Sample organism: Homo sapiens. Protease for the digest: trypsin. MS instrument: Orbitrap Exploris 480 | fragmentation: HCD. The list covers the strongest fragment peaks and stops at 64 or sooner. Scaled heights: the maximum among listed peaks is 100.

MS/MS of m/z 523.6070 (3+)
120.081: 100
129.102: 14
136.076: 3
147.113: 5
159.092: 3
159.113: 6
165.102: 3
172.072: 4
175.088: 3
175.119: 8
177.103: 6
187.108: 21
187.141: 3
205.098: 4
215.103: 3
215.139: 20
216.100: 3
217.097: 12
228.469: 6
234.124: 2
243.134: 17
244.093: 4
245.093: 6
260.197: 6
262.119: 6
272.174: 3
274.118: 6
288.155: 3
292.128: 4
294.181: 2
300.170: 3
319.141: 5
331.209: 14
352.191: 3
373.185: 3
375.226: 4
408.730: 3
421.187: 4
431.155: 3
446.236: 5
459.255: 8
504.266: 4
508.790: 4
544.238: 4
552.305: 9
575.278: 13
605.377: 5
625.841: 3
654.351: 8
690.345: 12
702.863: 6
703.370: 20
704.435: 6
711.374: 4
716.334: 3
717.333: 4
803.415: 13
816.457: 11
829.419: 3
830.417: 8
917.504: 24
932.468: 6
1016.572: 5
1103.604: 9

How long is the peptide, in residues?
A total of 14 residues.

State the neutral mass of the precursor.
Computed: 1567.799 Da. Method: (m/z − 1.00728) × 3.

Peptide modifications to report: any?
No, there is none to report.

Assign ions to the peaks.
120.081 = F immonium, 917.504 = y8+, 187.108 = internal SV, 703.370 = y6+, 215.139 = internal TL, 331.209 = y3+, 575.278 = y5+, 816.457 = y7+, 1103.604 = y10+, 552.305 = y10++, 175.119 = y1+, 459.255 = y8++, 654.351 = y12++, 245.093 = b2-NH3+, 177.103 = internal GF-CO, 702.863 = y13-NH3++, 274.118 = internal GFS-H2O, 262.119 = b2+, 159.113 = internal SV-CO, 1016.572 = y9+, 446.236 = y4+, 319.141 = b3+, 172.072 = internal NG, 508.790 = y9++, 292.128 = internal GFS, 205.098 = internal GF, 711.374 = y13++, 352.191 = y6++, 288.155 = internal SVT, 625.841 = y11++, 408.730 = y7++, 234.124 = a2+

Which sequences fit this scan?
* FNGFSVTLKEDGVR (prob. 99%)

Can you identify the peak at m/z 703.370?
That peak, m/z 703.370, is y6+: the last 6 residues (KEDGVR), charge 1+.